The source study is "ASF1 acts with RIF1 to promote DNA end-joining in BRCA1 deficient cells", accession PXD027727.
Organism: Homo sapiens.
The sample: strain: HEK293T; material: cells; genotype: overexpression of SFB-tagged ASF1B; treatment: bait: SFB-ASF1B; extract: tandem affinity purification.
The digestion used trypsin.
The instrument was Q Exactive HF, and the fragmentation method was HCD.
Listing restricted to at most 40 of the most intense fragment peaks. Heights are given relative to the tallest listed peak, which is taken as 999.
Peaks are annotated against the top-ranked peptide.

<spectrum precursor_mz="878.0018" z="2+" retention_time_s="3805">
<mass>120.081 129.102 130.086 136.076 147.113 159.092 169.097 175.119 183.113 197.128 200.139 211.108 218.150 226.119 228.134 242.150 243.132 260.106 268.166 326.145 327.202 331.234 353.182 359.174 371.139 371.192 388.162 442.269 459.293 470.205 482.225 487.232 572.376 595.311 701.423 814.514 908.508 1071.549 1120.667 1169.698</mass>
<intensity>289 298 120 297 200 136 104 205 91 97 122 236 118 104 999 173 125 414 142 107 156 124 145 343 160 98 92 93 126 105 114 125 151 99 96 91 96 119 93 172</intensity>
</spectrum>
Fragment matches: 147.113 y1 +K, 218.150 y2 +A, 331.234 y3 +L, 459.293 y4 +Q, 572.376 y5 +L, 701.423 y6 +E, 1169.698 y10, 228.134 b2 +VQ, 359.174 b3 +M, 487.232 b4 +Q, 129.102 y1-H2O, 130.086 y1-NH3, 442.269 y4-NH3, 211.108 b2-NH3, 470.205 b4-NH3, 200.139 a2, 242.150 internal-QL, 243.132 internal-LE, 260.106 internal-QM, 327.202 internal-QVV, 353.182 internal-QLE-H2O, 371.192 internal-QLE, 388.162 internal-QMQ
Candidate peptides:
#1 VQMQVVQQLELQLAK, probability 65%
#2 VQMQVVQQLEIQLAK, probability 35%
The sequence fits with Ile and with Leu.
Measured neutral mass: 1753.989 Da